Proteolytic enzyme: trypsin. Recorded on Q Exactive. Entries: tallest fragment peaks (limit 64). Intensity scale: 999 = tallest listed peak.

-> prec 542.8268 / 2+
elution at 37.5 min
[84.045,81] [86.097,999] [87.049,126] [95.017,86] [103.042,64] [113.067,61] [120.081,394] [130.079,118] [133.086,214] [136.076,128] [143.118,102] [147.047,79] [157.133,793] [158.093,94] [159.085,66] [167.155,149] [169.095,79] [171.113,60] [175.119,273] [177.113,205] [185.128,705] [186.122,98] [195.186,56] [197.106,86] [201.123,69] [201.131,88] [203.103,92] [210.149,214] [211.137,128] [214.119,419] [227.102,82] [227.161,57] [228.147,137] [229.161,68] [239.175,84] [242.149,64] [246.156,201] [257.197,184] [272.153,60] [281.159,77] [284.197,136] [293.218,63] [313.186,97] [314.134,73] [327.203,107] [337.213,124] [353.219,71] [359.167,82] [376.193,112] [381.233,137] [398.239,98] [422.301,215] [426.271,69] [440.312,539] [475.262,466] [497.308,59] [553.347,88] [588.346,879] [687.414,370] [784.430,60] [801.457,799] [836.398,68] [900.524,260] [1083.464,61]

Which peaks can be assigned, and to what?
y1 +R (175.12), y3 +NS (376.19), y4 +V (475.26), y5 +I (588.35), y6 +V (687.41), y7 +N (801.46), y8 +V (900.52), b2 +AL (185.13), b3 +V (284.20), b4 +N (398.24), b5 +V (497.31), y1-NH3 (158.09), y3-NH3 (359.17), y7-NH3 (784.43), a2 (157.13), int(VN-CO) (186.12), int(VN) (214.12), int(VNV) (313.19), int(LVN) (327.20), int(LVNV) (426.27), Imm-L/I (86.10)

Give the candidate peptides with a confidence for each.
ALVNVIVNSR
Conf.: 99%
Other candidates: none